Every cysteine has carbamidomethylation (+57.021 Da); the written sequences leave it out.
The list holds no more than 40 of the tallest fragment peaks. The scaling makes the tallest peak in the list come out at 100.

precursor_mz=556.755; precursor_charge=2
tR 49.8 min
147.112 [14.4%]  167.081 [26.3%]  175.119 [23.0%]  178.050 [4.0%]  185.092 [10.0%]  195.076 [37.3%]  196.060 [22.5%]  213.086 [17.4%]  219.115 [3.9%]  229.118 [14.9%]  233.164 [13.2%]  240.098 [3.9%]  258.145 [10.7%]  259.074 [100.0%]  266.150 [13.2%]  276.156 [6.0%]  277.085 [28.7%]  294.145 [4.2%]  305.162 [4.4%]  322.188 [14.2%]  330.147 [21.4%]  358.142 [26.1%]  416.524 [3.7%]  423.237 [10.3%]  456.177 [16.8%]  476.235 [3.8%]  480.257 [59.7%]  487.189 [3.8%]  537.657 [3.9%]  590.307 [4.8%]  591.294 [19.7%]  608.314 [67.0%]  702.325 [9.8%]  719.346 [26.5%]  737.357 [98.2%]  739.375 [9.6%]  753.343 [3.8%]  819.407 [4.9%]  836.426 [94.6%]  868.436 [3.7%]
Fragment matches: [(175.119, "y1"), (213.086, "b2-CH4SO"), (229.118, "int VE"), (259.074, "b2-H2O"), (277.085, "b2"), (305.162, "y2-NH3"), (322.188, "y2"), (358.142, "b3-H2O"), (423.237, "y3"), (480.257, "y4"), (487.189, "b4-H2O"), (590.307, "y5-H2O"), (591.294, "y5-NH3"), (608.314, "y5"), (719.346, "y6-H2O"), (737.357, "y6"), (819.407, "y7-NH3"), (836.426, "y7")]
Putative peptide: EM(+15.99)VEQGTFR (prob. 0.99)
Modifications: oxidation on M2 | Elemental formula: C46H73N13O17S | Monoisotopic mass: 1111.4968 Da | Matched intensity: 72% | Bonds covered: 7 of 8 | Neutral mass: 1111.495 Da | Order not shown by the fragments: E1-M2

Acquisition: Experimental condition: organism: Bdellovibrio bacteriovorus; material: cells; extract: whole cell extract; method: Q Exactive, HCD, 120 min gradient. The peptides come from proteins digested with trypsin. Fragmented by HCD.